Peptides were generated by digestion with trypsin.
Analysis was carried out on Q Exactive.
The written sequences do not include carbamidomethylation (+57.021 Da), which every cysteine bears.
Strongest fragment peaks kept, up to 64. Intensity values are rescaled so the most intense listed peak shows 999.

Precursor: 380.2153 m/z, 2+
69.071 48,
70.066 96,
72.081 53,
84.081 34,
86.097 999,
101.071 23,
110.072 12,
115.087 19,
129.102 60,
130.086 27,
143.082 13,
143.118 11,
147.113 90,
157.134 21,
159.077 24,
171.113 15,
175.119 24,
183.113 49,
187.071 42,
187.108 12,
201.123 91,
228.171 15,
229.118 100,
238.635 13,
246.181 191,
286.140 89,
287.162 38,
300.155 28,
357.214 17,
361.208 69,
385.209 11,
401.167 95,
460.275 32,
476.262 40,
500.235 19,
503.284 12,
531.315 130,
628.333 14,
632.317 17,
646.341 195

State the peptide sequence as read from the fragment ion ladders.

The uncharged mass of the precursor at m/z 380.2153 (2+) is 758.416 Da.

y ladder, starting at 19.018 for water plus a proton, read from the C-terminus:
y1 147.113: +128.095 = K
y2 246.181: +99.068 = V
y3 361.208: +115.027 = D
y4 460.275: +99.067 = V
y5 531.315: +71.040 = A
y6 646.341: +115.026 = D
Delta mass, final y ion to intact peptide (MH+): 113.08 = L/I

In the b series, reading runs from the N-terminus and begins at a proton (1.007):
b2 229.118: +228.111 = maybe D + L/I, or E + V, or M + P; order not shown
b3 300.155: +71.037 = A

The peptide that matches is IDAVDVK, with a calculated mass of 758.417 Da. The ladders do not distinguish L from I.

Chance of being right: 0.99
Fragment assignments: {"86.097": "Imm-L/I", "646.341": "y6", "246.181": "y2", "531.315": "y5", "229.118": "b2", "401.167": "internal DAVD", "201.123": "a2", "147.113": "y1", "286.140": "internal DAV", "361.208": "y3", "129.102": "y1-H2O", "72.081": "Imm-V", "187.071": "internal DA", "84.081": "Imm-K-NH3", "460.275": "y4", "300.155": "b3", "130.086": "y1-NH3", "159.077": "internal DA-CO", "171.113": "internal AV", "228.171": "y2-H2O", "628.333": "y6-H2O", "143.118": "internal AV-CO", "385.209": "internal AVDV"}